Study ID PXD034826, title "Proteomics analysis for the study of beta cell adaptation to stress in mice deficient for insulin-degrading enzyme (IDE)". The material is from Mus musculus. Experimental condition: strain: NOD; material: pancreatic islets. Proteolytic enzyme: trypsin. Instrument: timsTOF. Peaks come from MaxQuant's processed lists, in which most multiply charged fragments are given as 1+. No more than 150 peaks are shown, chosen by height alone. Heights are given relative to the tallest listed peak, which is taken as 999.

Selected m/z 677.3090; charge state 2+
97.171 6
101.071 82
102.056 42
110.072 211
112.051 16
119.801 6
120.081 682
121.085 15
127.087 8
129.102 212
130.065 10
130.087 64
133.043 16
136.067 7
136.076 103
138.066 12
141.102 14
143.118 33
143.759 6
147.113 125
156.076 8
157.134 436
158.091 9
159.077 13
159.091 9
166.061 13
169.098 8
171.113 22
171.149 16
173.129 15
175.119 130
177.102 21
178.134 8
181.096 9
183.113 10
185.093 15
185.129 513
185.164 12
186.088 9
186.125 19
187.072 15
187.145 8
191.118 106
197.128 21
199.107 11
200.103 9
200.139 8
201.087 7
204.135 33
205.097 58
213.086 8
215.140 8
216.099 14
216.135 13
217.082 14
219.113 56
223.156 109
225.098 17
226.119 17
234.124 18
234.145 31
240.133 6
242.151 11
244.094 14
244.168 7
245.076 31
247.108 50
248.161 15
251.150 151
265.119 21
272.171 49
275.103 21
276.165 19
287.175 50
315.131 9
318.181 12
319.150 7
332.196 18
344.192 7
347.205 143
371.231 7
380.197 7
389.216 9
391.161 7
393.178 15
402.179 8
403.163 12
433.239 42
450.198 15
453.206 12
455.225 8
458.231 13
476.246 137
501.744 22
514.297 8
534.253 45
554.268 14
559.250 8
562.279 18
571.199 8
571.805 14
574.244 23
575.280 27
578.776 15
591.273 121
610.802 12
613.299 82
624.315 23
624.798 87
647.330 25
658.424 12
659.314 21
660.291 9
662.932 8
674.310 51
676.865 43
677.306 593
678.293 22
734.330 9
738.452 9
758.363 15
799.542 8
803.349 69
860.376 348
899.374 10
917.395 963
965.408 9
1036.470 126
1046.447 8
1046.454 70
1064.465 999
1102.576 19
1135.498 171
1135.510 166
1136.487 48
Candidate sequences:
1) IAFGGEM[Carbamidomethyl]DEATR, probability 0.25
2) IAFGGE[Carbamidomethyl]MDEATR, probability 0.20
3) [Carbamidomethyl]-IAFGGEMDEATR, probability 0.10
Too few site-determining ions to place the modification firmly.
Ion assignments (top candidate):
ion	m/z
y1+ +R	175.119
y2+ +T	276.165
y3+ +A	347.205
y4+ +E	476.246
y5+ +D	591.273
y8+ +GEM[Carbamidomethyl]	965.408
b2+ +IA	185.129
b3+ +F	332.196
b4+ +G	389.216
b6+ +GE	575.280
y1-NH3+	158.091
y4-H2O+	458.231
y5-NH3+	574.244
a2+	157.134
parent++	677.306
GGE internal	244.094
FGGE internal	391.161
immonium E	102.056
immonium F	120.081
immonium F isotope	121.085